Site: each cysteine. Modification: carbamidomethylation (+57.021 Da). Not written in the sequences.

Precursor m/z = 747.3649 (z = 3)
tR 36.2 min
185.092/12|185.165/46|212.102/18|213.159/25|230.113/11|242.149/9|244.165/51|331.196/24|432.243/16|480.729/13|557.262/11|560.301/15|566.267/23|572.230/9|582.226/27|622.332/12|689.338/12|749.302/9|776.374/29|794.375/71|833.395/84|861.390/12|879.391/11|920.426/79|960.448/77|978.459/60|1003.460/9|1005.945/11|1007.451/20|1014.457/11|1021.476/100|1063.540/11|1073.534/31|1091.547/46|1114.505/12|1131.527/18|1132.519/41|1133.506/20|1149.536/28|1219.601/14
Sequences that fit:
* VLSANHGDPSIQTSGSEQTSPK (confidence 99%)
Elemental formula: C92H150N28O37
Calculated monoisotopic mass: 2239.0717 Da
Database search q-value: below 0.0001
Taxon: Homo sapiens
Precursor neutral mass: 2239.073 Da
Assignments:
1021.476  y10
833.395  y8
920.426  y9
960.448  b10-H2O
794.375  b8
978.459  b10
244.165  y2
185.165  a2
1091.547  b11
1073.534  b11-H2O
776.374  y7
1149.536  y11
213.159  b2
331.196  y3
566.267  y11-H2O^2
212.102  internal-QT-H2O
1131.527  y11-H2O
432.243  y4
560.301  y5
1219.601  b12
480.729  b10-H2O^2
185.092  internal-PS
622.332  b6
689.338  y6
1063.540  a11
1014.457  y20^2
1005.945  y20-NH3^2
230.113  internal-QT
1003.460  y10-H2O
242.149  internal-IQ

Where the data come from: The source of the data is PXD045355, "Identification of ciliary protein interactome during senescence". Taxon: Homo sapiens. The sample: strain: RPTEC/TERT1; material: renal proximal tubular epithelial cells; genotype: APEX2 only; extract: streptavidin enrichment of biotinylated proteins. The peptides come from proteins digested with trypsin. Instrument = Q Exactive.